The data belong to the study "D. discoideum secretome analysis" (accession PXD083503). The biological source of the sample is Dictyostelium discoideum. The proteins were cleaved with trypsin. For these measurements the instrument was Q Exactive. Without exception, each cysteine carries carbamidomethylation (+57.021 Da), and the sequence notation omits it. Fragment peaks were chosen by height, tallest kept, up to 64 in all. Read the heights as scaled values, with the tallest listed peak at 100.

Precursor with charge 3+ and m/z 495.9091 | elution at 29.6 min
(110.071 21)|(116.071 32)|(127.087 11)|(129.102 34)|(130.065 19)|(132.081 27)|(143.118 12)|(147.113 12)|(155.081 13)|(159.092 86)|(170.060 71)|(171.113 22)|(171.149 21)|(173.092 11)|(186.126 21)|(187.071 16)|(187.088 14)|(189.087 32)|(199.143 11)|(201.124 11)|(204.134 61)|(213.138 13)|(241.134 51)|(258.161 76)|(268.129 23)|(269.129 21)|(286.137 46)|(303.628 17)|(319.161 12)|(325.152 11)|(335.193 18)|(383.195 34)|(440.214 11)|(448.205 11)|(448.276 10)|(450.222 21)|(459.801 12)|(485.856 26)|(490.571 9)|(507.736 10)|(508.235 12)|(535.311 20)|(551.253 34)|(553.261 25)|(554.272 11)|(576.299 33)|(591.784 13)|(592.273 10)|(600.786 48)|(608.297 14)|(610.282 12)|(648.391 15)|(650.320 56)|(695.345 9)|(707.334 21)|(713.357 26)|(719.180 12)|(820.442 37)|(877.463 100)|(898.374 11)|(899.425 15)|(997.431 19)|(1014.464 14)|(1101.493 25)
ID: WVVSDWHKEDGK
Confidence: 0.99
Mods: none; Chemical formula: C68H96N18O20; Monoisotopic mass: 1484.7048 Da; Mass error: +0.4 ppm; Bonds covered: 11 of 11; Protein match: Calreticulin (crtA, Q23858); Position in protein: 35-46; Measured neutral mass: 1484.705 Da
Fragment annotation: 159.092 W immonium | 258.161 a2 | 204.134 y2 | 650.320 y11^2 | 600.786 y10^2 | 551.253 y9^2 | 129.102 y1-18 | 576.299 y5 | 713.357 y6 | 1101.493 y9 | 110.071 H immonium | 450.222 y7^2 | 997.431 y8-17 | 1014.464 y8 | 591.784 y10-18^2 | 508.235 y8^2 13C | 147.113 y1 | 319.161 y3 | 448.205 y4 | 507.736 y8^2 | 592.273 y10-17^2 | 695.345 y6-18